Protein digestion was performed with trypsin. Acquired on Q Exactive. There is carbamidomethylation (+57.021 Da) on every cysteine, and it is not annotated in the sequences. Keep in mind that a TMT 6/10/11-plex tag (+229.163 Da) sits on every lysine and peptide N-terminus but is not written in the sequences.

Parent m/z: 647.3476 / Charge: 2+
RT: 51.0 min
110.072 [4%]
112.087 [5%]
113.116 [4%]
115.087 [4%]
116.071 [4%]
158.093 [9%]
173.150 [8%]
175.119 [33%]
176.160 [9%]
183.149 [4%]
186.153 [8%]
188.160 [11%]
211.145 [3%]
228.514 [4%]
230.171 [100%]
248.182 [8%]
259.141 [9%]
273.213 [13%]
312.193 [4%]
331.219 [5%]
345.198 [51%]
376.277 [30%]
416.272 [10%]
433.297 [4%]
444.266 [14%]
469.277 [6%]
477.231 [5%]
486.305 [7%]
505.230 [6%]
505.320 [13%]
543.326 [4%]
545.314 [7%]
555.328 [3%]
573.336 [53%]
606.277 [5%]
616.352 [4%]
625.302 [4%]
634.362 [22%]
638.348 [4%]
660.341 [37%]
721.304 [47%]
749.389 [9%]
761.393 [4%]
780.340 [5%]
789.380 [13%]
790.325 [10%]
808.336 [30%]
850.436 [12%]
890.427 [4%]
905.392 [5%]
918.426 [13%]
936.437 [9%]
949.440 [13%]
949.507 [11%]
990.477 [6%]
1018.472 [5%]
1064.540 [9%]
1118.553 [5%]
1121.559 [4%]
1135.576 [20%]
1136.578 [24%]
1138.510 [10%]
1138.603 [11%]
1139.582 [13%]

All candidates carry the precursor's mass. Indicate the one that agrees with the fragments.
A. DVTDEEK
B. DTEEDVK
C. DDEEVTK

A fits best. How many b and y ions match? 12 for A, 4 for B and 4 for C.

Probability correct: 99%
Ion assignments:
intact tag: 230.171
b1: 345.198
b4: 660.341
y1: 376.277
y3: 634.362
b2: 444.266
y2: 505.320
b6: 918.426
b5: 789.380
y5: 850.436
y6: 949.507
a2: 416.272
y4: 749.389
b3: 545.314
a5: 761.393
y3-H2O: 616.352
precursor-H2O++: 638.348
a6: 890.427